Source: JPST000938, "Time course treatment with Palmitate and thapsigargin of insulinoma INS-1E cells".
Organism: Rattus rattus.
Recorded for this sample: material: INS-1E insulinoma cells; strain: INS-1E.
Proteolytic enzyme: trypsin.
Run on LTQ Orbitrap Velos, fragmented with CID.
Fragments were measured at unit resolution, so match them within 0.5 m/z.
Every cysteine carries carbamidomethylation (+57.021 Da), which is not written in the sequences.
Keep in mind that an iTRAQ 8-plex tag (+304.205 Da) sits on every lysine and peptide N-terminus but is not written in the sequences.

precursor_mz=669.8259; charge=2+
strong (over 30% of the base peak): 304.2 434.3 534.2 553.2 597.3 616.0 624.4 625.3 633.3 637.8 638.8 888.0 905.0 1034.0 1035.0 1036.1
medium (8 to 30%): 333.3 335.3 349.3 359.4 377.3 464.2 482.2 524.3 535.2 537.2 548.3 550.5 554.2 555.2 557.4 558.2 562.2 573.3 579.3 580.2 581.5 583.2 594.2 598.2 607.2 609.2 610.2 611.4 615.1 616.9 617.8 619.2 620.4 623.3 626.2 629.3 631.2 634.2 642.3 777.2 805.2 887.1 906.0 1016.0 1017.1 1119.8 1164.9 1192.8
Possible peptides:
1) EQNETEER, confident
Mods: only the fixed ones | Calculated monoisotopic mass: 1337.6366 Da | Intensity explained: 16% | Bonds covered: 4 of 7 | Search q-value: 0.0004 | Observed mass: 1337.637 Da | Order not shown by the fragments: N3-E4, T5-E6, E7-R8
Fragment annotation: 304.2 is y(2) | 434.3 is b(1) | 534.2 is y(4) or a(2) | 562.2 is b(2) | 777.2 is y(6) | 805.2 is b(4) | 905.0 is y(7) | 906.0 is y(7) M+1